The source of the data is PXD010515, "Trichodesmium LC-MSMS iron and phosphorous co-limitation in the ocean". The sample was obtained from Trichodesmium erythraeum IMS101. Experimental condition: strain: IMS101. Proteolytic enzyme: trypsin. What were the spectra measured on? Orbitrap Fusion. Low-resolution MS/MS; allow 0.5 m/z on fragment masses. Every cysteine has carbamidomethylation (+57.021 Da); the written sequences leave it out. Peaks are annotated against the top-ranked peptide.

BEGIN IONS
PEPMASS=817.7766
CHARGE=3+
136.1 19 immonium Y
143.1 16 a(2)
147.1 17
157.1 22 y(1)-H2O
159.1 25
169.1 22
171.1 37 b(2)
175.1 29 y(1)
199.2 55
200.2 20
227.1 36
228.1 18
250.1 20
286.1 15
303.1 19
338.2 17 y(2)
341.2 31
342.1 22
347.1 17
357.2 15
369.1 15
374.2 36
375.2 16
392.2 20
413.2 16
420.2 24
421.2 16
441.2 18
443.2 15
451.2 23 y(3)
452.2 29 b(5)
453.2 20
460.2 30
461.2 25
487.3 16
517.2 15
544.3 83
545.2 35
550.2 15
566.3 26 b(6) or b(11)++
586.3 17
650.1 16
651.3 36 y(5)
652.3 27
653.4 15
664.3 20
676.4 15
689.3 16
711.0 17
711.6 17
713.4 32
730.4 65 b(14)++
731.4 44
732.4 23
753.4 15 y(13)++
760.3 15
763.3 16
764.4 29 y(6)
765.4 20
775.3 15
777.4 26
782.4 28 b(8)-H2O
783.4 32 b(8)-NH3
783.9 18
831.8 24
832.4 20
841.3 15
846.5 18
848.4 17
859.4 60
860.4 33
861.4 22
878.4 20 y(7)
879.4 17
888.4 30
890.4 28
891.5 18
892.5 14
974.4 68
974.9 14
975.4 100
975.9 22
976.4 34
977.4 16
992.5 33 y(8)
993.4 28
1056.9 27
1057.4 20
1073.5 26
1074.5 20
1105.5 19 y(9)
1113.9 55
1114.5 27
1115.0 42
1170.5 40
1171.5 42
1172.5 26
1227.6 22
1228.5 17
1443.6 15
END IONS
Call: VALPANHPFLATNLNNLAELYR
ID confidence: 0.99
Other candidates: none found
Modified residues: none
Formula: C112H175N31O31
Theoretical neutral mass: 2450.3070 Da
Mass error: +0.4 ppm
Bonds covered: 11 of 21
Source protein: Tetratricopeptide TPR_2 (Tery_1102, Q116V7)
Position in protein: 531-552
Order taken from the database: V1-A2, L3-A5, N6-F9, L10-N13, A18-E19